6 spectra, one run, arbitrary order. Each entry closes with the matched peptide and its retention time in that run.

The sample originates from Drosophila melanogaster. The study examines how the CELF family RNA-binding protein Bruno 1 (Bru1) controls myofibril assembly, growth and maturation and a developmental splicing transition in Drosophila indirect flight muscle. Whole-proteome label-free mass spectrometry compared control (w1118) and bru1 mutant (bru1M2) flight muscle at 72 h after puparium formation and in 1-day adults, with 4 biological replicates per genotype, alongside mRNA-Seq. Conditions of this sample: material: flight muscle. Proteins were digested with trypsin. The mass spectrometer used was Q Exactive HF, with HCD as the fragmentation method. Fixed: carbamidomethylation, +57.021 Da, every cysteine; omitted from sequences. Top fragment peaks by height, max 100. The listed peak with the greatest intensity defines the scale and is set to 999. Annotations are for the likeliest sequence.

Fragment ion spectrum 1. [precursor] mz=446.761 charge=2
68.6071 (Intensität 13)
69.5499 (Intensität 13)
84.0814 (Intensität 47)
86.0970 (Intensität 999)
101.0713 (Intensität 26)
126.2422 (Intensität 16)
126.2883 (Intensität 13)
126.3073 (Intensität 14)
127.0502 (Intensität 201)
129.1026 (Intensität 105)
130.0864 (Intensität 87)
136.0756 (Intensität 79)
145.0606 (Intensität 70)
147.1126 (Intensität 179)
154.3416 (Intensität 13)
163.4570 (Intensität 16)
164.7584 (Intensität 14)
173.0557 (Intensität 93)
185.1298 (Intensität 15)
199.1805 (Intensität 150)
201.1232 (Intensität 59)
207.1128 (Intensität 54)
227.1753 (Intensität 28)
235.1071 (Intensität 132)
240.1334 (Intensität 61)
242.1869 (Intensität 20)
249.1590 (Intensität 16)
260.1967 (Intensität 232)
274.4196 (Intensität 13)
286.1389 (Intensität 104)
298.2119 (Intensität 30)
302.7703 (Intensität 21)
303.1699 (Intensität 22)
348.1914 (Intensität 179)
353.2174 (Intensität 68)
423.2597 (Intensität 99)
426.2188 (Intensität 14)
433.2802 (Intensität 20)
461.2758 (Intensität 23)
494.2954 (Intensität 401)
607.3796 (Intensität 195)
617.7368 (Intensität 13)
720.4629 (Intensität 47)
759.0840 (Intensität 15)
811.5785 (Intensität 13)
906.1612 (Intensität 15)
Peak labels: y1 147.1126, y2 260.1967, y3 423.2597, y4 494.2954, y5 607.3796, y6 720.4629, b2 173.0557, b3 286.1389, y1-H2O 129.1026, y1-NH3 130.0864, y2-H2O 242.1869, a2 145.0606, int(IA) 185.1298, int(LI-CO) 199.1805, int(AY-CO) 207.1128, int(LI) 227.1753, int(AY) 235.1071, int(LIA) 298.2119, int(IAY) 348.1914, int(LIAY) 461.2758, K-NH3 immonium 84.0814, L/I immonium 86.0970, Y immonium 136.0756
Best candidate: GDLIAYLK (confident, 99%)
Eluted at 54.9 min

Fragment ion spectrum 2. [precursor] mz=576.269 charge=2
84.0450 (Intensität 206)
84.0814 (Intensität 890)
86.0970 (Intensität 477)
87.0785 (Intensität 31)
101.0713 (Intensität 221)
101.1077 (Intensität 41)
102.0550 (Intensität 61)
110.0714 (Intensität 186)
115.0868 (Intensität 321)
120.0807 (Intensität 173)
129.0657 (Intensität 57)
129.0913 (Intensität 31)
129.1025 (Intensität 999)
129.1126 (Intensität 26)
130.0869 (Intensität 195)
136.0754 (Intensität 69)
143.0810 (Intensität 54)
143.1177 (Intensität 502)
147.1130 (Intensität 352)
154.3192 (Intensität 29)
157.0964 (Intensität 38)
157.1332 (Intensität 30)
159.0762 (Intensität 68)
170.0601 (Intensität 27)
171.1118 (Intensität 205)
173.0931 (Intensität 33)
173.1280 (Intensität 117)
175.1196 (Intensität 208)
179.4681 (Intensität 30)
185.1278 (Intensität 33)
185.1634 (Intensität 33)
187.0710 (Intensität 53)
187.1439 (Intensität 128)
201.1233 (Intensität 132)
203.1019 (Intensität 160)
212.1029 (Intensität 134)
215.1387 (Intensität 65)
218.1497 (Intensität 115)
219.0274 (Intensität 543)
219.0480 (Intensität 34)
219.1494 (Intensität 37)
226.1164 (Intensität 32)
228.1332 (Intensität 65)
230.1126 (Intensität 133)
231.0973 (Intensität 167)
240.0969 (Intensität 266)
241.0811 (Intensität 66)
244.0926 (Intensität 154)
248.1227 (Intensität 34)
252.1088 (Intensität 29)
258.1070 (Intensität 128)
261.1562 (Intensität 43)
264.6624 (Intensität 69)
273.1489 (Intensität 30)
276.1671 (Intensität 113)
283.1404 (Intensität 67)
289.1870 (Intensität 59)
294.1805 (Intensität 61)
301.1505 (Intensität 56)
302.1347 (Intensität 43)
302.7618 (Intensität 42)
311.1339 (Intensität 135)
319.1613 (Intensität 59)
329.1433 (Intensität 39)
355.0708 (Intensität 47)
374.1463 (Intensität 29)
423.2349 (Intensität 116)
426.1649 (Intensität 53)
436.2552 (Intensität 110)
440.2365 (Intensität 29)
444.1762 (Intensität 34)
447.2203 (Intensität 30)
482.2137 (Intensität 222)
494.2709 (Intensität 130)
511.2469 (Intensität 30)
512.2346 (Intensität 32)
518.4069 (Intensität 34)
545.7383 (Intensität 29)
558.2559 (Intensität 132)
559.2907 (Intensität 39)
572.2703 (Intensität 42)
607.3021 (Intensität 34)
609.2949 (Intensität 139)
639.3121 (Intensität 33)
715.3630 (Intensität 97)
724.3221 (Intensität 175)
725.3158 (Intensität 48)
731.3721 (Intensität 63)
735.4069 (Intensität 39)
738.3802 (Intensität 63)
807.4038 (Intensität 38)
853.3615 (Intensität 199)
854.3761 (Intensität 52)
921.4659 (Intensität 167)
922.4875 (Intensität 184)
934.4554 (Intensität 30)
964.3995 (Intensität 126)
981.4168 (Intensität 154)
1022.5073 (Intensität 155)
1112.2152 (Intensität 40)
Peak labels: y1 175.1196, y2 276.1671, y3 423.2349, y4 494.2709, y5 609.2949, y6 724.3221, y7 853.3615, y8 981.4168, b2 171.1118, y8-NH3 964.3995, y8-H2O++ 482.2137, a2 143.1177, E-H2O immonium 84.0450, Q immonium 101.0713, E immonium 102.0550, F immonium 120.0807, R immonium 129.1126
Best candidate: AVQEDDAFTR (confident, 99%)
Eluted at 36.3 min

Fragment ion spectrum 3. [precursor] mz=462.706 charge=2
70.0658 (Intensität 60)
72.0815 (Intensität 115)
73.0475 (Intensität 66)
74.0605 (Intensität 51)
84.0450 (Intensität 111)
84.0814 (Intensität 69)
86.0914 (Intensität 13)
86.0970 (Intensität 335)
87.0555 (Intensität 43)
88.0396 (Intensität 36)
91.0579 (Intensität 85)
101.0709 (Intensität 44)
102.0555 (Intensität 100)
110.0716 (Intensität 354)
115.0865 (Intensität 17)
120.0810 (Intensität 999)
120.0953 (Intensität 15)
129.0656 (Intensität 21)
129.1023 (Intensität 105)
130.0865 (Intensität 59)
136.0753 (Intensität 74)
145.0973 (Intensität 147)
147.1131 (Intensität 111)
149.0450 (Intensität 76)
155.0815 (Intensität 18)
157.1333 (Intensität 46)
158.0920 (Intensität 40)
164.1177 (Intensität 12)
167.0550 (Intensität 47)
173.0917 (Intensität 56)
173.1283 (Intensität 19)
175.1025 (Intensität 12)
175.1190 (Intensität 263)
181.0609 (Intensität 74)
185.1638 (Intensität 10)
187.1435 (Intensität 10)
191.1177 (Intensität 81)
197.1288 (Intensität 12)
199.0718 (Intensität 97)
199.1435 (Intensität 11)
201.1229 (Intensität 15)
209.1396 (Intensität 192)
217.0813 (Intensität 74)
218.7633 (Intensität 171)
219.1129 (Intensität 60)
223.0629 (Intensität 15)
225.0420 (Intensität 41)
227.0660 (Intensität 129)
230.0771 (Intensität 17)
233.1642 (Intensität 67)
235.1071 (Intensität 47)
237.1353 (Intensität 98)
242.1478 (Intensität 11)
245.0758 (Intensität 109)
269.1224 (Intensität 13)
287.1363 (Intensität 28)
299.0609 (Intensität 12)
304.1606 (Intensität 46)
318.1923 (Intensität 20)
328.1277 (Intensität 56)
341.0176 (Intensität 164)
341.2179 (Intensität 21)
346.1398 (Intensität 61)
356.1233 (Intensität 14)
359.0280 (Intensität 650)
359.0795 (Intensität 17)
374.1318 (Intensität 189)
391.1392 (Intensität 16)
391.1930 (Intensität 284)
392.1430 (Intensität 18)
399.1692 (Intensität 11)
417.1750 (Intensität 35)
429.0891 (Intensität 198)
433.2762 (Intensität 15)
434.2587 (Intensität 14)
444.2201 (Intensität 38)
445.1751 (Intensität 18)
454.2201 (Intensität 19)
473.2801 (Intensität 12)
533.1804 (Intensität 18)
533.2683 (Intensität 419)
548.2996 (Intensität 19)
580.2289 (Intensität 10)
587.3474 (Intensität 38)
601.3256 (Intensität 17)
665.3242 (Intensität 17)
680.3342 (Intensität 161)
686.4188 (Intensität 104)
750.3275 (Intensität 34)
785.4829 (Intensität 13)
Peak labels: y1 175.1190, y2 304.1606, y3 391.1930, y5 533.2683, y6 680.3342, b2 245.0758, b3 392.1430, y1-NH3 158.0920, y2-NH3 287.1363, y4-H2O 444.2201, b2-H2O 227.0660, b3-H2O 374.1318, b4-H2O 445.1751, a1 102.0555, a2 217.0813, E-H2O immonium 84.0450, D immonium 88.0396, F immonium 120.0810
Best candidate: EDFAASER (confident, 99%)
Eluted at 30.1 min

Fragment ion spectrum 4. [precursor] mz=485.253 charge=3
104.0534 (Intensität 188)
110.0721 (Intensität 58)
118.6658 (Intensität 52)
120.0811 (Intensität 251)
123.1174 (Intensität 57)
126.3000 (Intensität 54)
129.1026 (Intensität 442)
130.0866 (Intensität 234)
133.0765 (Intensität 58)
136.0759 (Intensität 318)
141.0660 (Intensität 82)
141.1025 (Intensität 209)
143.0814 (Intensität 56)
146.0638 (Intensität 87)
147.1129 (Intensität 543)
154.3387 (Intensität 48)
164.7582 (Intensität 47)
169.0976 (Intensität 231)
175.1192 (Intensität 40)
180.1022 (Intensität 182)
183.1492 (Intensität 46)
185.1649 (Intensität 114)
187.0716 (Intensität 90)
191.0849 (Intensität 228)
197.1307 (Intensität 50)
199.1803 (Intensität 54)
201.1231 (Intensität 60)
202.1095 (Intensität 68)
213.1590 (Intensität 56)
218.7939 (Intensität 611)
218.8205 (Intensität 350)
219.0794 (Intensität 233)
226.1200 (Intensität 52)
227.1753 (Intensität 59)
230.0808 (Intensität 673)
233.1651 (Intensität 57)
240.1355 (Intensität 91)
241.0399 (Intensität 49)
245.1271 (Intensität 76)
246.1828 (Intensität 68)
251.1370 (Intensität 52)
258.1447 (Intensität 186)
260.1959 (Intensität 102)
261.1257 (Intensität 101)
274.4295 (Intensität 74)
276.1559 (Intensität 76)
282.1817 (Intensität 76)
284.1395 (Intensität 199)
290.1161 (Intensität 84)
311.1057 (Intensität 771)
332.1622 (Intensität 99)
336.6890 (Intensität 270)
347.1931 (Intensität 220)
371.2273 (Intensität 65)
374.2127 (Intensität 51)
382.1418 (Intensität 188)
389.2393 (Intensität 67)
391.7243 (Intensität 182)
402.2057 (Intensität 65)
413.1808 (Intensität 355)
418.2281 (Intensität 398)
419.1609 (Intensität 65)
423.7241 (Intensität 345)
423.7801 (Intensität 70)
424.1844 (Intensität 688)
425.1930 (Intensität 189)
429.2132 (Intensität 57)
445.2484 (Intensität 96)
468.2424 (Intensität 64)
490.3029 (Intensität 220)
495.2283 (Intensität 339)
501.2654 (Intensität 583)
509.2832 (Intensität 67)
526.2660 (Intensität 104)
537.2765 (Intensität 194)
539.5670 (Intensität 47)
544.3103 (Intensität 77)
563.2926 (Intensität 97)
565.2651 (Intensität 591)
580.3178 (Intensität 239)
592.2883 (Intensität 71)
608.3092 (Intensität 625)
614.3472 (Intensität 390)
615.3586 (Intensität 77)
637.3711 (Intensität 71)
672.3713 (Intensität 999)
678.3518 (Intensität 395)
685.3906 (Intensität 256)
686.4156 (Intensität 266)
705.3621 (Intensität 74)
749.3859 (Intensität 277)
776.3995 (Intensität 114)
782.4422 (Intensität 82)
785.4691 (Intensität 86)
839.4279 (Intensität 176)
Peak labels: y1 147.1129, y2 276.1559, y3 347.1931, y4 418.2281, y5 565.2651, y6 678.3518, y7 749.3859, y8++ 423.7241, b2 311.1057, b3 424.1844, b4 537.2765, b5 608.3092, b6 705.3621, b7 776.3995, y1-H2O 129.1026, y1-NH3 130.0866, y2-H2O 258.1447, y5-CH4SO 501.2654, y6-CH4SO 614.3472, y7-CH4SO 685.3906, y8-CH4SO 782.4422, y8-CH4SO++ 391.7243, b5-CH4SO 544.3103, a4 509.2832, a5 580.3178, int(APA) 240.1355, int(LAP) 282.1817, int(M(ox)AA) 290.1161, int(AIM(ox)) 332.1622, int(M(ox)IL) 374.2127, int(M(ox)AAE) 419.1609, int(PAIM(ox)) 429.2132, int(M(ox)ILA) 445.2484, M immonium 104.0534, Y immonium 136.0759
Best candidate: YM(ox)ILAPAIM(ox)AAEK (confident, 99%)
Eluted at 54.9 min

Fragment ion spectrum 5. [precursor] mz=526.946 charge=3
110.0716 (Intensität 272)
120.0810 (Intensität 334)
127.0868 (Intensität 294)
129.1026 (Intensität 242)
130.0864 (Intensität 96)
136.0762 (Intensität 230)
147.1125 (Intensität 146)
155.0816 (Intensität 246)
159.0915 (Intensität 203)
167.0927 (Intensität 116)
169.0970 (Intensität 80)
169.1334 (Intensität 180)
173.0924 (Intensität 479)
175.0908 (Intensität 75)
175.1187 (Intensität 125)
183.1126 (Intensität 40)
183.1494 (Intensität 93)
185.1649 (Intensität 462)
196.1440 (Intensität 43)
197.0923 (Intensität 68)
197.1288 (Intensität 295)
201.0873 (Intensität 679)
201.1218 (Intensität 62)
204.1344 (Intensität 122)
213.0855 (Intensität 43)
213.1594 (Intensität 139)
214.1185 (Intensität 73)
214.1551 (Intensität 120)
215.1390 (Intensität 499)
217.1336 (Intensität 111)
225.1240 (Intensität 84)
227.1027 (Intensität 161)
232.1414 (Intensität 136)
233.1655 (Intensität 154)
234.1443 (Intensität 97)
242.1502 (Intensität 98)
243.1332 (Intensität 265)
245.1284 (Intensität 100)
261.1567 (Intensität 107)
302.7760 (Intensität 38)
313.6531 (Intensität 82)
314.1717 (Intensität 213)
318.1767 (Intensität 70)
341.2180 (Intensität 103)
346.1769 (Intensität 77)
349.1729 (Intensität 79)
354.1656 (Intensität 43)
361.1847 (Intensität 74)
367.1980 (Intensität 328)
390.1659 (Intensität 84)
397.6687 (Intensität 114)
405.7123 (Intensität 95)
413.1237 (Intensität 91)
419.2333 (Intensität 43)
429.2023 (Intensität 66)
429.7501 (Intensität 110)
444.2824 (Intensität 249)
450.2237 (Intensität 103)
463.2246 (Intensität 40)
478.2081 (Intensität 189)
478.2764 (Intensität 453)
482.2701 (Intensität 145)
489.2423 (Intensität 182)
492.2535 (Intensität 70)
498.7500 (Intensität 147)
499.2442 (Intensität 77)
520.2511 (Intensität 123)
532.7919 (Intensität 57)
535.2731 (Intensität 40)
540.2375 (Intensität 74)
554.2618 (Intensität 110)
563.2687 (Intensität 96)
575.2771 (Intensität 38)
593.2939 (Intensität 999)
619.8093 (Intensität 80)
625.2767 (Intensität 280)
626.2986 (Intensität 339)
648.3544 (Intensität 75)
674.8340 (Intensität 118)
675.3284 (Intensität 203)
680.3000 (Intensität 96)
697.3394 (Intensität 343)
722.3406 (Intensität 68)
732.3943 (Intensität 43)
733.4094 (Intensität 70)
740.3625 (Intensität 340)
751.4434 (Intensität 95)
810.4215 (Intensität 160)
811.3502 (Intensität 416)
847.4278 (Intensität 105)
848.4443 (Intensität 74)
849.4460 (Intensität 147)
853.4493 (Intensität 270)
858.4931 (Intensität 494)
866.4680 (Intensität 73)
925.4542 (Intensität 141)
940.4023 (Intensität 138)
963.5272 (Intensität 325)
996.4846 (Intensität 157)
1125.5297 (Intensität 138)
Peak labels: y1 175.1187, y2 232.1414, y3 361.1847, y4 489.2423, y4++ 245.1284, y5 626.2986, y5++ 313.6531, y6 697.3394, y6++ 349.1729, y7 810.4215, y7++ 405.7123, y8 925.4542, y8++ 463.2246, y9 996.4846, y9++ 498.7500, y10 1125.5297, y10++ 563.2687, y11++ 619.8093, b2 213.1594, b3 341.2180, y10-H2O++ 554.2618, y12-H2O++ 674.8340, y12-NH3++ 675.3284, a2 185.1649, int(LEA) 314.1717, H immonium 110.0716
Best candidate: VLQLEADIAHQEGR (confident, 99%)
Looks chimeric with: IEWFCNGK (2+, m/z 527.25): y1 147.1125, y2 204.1344, b2 243.1332, y3 318.1767, y4 478.2081, y5 625.2767, y6 811.3502, y7 940.4023
Eluted at 48.5 min

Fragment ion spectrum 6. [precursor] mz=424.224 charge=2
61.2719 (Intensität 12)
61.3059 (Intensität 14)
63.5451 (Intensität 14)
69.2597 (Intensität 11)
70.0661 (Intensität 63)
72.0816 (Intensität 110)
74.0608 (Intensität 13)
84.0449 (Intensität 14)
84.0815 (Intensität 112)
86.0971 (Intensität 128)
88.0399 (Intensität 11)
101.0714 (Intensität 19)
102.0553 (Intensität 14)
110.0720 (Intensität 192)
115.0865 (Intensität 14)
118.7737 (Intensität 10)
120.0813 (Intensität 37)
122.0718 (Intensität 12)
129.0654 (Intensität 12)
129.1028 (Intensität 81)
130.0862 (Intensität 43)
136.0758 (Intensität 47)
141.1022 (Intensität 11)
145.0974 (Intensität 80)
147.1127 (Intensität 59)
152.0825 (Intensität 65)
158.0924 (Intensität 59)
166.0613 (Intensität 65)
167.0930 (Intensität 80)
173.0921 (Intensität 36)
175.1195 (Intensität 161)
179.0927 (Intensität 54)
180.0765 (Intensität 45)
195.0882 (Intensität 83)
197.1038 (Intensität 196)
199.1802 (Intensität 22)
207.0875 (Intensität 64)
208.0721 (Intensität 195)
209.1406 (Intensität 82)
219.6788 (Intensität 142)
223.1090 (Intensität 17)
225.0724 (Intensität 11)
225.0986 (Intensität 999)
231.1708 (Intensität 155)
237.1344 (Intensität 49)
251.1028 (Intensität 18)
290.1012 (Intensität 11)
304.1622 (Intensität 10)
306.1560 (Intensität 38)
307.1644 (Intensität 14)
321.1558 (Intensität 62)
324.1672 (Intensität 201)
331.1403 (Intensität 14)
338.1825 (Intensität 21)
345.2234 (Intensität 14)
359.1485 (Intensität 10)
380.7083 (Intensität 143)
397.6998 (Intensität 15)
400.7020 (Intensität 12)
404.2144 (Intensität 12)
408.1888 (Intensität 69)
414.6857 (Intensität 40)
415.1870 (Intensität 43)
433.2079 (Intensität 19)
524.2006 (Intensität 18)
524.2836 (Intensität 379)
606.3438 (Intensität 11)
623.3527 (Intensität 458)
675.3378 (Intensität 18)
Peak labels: y1 175.1195, y2 338.1825, y4 524.2836, y5 623.3527, y6++ 380.7083, b2 225.0986, b3 324.1672, y1-NH3 158.0924, y2-NH3 321.1558, y3-NH3 408.1888, b2-H2O 207.0875, b3-H2O 306.1560, a2 197.1038, int(HV-CO) 209.1406, int(SY-CO) 223.1090, int(HV) 237.1344, int(SY) 251.1028, V immonium 72.0816, H immonium 110.0720, Y immonium 136.0758
Best candidate: SHVVSYR (confident, 99%)
Eluted at 21.3 min